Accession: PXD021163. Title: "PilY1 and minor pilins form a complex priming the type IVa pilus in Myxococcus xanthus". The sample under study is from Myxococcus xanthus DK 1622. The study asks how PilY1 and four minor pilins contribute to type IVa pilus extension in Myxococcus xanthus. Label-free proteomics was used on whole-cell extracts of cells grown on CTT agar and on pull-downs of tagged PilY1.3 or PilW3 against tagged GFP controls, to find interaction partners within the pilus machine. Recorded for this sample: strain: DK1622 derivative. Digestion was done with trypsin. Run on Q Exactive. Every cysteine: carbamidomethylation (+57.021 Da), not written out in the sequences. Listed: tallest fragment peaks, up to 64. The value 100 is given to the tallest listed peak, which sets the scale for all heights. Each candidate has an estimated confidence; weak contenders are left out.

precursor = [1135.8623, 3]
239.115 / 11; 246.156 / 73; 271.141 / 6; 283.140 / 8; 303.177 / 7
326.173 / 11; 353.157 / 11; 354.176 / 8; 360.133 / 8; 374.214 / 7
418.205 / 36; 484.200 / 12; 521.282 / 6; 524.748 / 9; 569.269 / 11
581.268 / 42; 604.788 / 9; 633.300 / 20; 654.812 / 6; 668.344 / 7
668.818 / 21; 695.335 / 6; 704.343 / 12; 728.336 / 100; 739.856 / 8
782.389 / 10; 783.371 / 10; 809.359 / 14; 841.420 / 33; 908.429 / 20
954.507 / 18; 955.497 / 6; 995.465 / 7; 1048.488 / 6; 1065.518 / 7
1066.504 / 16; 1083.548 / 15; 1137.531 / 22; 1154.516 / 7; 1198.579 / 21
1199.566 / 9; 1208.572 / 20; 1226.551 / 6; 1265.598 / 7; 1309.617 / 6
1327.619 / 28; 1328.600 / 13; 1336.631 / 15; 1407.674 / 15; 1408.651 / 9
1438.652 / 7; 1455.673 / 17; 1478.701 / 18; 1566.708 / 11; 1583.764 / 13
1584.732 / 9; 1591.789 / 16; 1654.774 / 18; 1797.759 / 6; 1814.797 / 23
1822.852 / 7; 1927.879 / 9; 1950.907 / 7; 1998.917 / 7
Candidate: THNMPLDVSAAAGAAALCAQQEDELIFYGDAR (99%)
Chemical formula: C145H225N41O50S2
Monoisotopic mass: 3404.5765 Da
Cleavages seen: 26 of 31
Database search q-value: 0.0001
Protein's organism: Myxococcus xanthus
Observed mass: 3404.565 Da
Stretches of unproven order: T1-H2, P5-D7, G29-D30, A31-R32
Ions assigned:
- y2, 246.156
- y4, 418.205
- y5, 581.268
- y6, 728.336
- y7, 841.420
- y8, 954.507
- y9, 1083.548
- y10, 1198.579
- y11, 1327.619
- y12, 1455.673
- y14, 1654.774
- y15, 1814.797
- y16, 1927.879
- y17, 1998.917
- b2, 239.115
- b3, 353.157
- b4, 484.200
- b7, 809.359
- b8, 908.429
- b9, 995.465
- b10, 1066.504
- b11, 1137.531
- b11²⁺, 569.269
- b12, 1208.572
- b12²⁺, 604.788
- b13, 1265.598
- b13²⁺, 633.300
- b14, 1336.631
- b14²⁺, 668.818
- b15, 1407.674
- b15²⁺, 704.343
- b16, 1478.701
- b16²⁺, 739.856
- b17, 1591.789
- b19, 1822.852
- b20, 1950.907
- b24²⁺, 1226.551
- y11-H2O, 1309.617
- y12-NH3, 1438.652
- y13-NH3, 1566.708
- y13-H2O²⁺, 783.371
- y15-NH3, 1797.759
- b10-H2O, 1048.488
- b10-H2O²⁺, 524.748
- b15-H2O²⁺, 695.335
- AAAG internal, 271.141
- PLD internal, 326.173
- CAQ internal, 360.133